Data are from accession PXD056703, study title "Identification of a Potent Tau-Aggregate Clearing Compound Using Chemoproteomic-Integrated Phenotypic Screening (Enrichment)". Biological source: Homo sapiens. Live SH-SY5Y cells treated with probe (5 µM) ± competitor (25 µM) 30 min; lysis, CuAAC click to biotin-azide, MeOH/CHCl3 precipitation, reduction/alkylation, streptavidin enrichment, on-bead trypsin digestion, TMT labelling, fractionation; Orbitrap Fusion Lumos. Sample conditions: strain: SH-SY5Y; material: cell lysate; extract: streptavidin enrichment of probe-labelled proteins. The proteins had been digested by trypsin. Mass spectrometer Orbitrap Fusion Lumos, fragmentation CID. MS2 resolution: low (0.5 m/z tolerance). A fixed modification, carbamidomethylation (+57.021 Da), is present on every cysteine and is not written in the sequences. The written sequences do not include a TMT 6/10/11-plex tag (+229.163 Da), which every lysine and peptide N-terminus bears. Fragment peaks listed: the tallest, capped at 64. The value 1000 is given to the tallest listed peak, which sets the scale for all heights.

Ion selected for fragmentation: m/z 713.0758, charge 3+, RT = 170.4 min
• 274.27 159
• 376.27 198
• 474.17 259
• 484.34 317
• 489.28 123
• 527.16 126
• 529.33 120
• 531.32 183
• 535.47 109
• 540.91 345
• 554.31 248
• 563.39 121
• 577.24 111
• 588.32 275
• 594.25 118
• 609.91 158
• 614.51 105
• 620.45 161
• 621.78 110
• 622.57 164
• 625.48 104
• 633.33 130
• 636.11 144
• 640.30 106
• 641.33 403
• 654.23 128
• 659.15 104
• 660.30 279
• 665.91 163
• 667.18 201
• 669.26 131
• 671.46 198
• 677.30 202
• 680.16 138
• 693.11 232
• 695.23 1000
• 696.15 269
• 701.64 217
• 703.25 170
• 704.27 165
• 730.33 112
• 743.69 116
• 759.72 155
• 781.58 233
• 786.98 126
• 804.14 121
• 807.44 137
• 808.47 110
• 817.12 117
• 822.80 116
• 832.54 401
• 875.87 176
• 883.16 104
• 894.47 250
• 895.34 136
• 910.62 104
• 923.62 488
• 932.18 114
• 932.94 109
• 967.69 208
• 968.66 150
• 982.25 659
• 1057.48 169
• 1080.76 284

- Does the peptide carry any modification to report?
  Yes. On the peptide: oxidation on M11.

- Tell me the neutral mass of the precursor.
  It is 2136.206 Da, since (m/z − 1.00728) × 3 gives that value.

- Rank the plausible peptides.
  * ILILVEGIYSM(ox)EGSIVR: 0.99

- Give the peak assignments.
  274.27 → y2
474.17 → y4
484.34 → b7^2
529.33 → y9^2
531.32 → y5
540.91 → b8^2
614.51 → y11^2
622.57 → b9^2
660.30 → y6
665.91 → b10^2
781.58 → b5
804.14 → b12^2
807.44 → y7
832.54 → b13^2
894.47 → y8
895.34 → y8 13C
910.62 → b6
923.62 → b15-H2O^2
967.69 → b7
968.66 → b7 13C
982.25 → b16^2
1057.48 → y9
1080.76 → b8

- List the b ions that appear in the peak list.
  b5, b6, b7, b8, b9, b10, b12, b13 and b16.

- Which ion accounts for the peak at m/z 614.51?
  m/z 614.51 is assigned as y11^2, that is, the last 11 residues (GIYSMEGSIVR), charge 2+.

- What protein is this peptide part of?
  Serine palmitoyltransferase 2 (SPTLC2, O15270), residues 310 to 326.

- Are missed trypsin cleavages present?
  Missed cleavages: none.